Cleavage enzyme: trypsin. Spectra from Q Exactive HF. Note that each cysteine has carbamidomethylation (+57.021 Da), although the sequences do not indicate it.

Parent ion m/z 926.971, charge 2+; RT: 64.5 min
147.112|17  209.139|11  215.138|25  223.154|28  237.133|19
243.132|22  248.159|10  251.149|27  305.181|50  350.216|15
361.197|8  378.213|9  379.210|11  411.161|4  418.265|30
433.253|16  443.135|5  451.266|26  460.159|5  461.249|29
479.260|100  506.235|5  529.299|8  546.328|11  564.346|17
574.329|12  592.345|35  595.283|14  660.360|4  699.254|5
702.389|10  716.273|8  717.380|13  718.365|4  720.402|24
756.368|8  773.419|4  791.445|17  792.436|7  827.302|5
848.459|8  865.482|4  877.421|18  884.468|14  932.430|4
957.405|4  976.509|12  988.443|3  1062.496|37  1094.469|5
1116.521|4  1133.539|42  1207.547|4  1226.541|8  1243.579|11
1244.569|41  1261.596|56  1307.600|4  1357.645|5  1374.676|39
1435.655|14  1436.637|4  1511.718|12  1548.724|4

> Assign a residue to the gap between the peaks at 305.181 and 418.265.
Delta = 113.084; match: leucine or isoleucine (L/I) (residue mass 113.084).

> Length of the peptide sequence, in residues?
It has 17 residues.

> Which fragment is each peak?
147.112 [y1 +K], 248.159 [y2 +T], 305.181 [y3 +G], 418.265 [y4 +I], 546.328 [y5 +Q], 660.360 [y6 +N], 717.380 [y7 +G], 877.421 [y8 +C], 1062.496 [y10 +GQ], 1133.539 [y11 +A], 1261.596 [y12 +Q], 1374.676 [y13 +I], 1511.718 [y14 +H], 756.368 [y14++], 243.132 [b2 +EI], 479.260 [b4 +VH], 592.345 [b5 +I], 720.402 [b6 +Q], 791.445 [b7 +A], 848.459 [b8 +G], 976.509 [b9 +Q], 1307.600 [b12 +CGN], 1435.655 [b13 +Q], 529.299 [y5-NH3], 988.443 [y9-NH3], 1116.521 [y11-NH3], 1243.579 [y12-H2O], 1244.569 [y12-NH3], 1357.645 [y13-NH3], 461.249 [b4-H2O], 574.329 [b5-H2O], 702.389 [b6-H2O], 773.419 [b7-H2O], 215.138 [a2], 451.266 [a4], 564.346 [a5], 209.139 [int VH-CO], 223.154 [int HI-CO], 237.133 [int VH], 251.149 [int HI], 350.216 [int IVH], 379.210 [int HIQ], 460.159 [int QCGN]

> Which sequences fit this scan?
EIVHIQAGQCGNQIGTK, secure

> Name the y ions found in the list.
y1, y2, y3, y4, y5, y6, y7, y8, y10, y11, y12, y13 and y14.

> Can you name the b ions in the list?
b2, b4, b5, b6, b7, b8, b9, b12 and b13.

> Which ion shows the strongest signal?
The signal at m/z 479.260 corresponds to b4, namely the first 4 residues (EIVH), charge 1+.

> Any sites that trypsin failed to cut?
No.